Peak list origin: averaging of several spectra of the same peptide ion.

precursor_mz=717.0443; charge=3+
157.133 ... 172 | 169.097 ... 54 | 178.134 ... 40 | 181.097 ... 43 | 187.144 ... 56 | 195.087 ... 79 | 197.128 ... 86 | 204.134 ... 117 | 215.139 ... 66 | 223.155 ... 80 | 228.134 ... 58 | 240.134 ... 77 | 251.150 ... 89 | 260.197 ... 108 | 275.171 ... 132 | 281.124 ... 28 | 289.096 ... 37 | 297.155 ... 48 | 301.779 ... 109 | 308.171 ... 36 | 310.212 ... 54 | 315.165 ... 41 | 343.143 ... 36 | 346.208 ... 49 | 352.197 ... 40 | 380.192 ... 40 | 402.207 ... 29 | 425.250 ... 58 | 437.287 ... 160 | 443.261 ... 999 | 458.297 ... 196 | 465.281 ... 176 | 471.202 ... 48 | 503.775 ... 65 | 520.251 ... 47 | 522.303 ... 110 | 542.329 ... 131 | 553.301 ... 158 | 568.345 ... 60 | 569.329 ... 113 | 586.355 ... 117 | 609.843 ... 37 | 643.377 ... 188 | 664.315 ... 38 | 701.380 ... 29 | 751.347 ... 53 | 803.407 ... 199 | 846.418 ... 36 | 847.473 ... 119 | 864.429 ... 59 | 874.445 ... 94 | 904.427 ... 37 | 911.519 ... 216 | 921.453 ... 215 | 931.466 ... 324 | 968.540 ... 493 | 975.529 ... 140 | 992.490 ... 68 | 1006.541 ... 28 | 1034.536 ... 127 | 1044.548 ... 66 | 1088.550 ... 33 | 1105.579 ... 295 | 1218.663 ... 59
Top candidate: LNNQGHSIGIALGAC[Carbamidomethyl]TVPAAGK
Posterior probability: 0.99
Molecular formula: C91H153N29O29S
Matched intensity: 52%
Backbone bonds with an ion: 16 of 21
Protein match: PEP-dependent dihydroxyacetone kinase, dihydroxyacetone-binding subunit DhaK (dhaK, P76015)
Order not fixed by the main ion series: L1-N2, N3-H6, G21-K22
Fragment assignments: 169.097 internal-PA, 195.087 internal-GH, 197.128 internal-VP, 204.134 y2, 228.134 b2, 240.134 internal-PAA, 275.171 y3, 289.096 internal-GAC[Carbamidomethyl], 297.155 internal-PAAG, 346.208 y4, 402.207 y8 2+, 443.261 y5, 542.329 y6, 643.377 y7, 664.315 b6, 751.347 b7, 803.407 y8, 846.418 b8-H2O, 864.429 b8, 874.445 y9, 904.427 b9-NH3, 921.453 b9, 931.466 y10, 1006.541 a10, 1034.536 b10, 1044.548 y11, 1088.550 b11-NH3, 1105.579 b11, 1218.663 b12

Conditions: Source organism: Escherichia coli. For these spectra the fragmentation method was HCD.